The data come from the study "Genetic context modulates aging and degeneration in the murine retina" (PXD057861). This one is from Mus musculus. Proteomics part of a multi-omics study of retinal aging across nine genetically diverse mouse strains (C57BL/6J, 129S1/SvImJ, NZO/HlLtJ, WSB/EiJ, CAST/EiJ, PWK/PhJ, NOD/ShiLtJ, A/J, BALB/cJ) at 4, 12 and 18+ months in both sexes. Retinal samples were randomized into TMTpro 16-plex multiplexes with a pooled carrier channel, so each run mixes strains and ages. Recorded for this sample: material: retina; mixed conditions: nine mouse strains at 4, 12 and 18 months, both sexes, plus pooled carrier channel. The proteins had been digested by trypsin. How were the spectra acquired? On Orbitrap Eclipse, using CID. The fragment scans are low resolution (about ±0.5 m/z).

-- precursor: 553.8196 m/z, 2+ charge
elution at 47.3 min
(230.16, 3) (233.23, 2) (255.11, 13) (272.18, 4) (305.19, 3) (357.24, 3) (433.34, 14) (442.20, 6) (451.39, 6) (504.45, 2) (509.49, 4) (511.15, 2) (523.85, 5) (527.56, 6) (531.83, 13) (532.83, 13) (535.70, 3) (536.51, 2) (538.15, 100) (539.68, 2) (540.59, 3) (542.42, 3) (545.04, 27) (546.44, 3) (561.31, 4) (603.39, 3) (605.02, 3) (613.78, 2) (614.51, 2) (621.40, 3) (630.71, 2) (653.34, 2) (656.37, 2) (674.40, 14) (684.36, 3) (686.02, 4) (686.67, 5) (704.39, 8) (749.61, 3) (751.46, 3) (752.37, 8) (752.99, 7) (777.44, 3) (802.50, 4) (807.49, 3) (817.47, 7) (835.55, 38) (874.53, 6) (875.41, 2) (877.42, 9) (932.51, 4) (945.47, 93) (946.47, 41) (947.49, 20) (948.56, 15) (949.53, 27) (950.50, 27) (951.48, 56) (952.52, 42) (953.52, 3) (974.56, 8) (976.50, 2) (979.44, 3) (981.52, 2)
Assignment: (tmtpro)-QLGTMPR
Probability: 0.99
Formula: C41[13C]7H84N12[15N]2O13S; Calculated mass: 1105.6239 Da; Intensity explained: 19%; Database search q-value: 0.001; Species: Mus musculus; Residues whose order the peaks leave open: none
Peak labels:
272.18 → y2
504.45 → y4
561.31 → y5
674.40 → y6
433.34 → b1
546.44 → b2
603.39 → b3
704.39 → b4
835.55 → b5
932.51 → b6
255.11 → y2-NH3
656.37 → y6-H2O
817.47 → b5-H2O
545.04 → parent-H2O++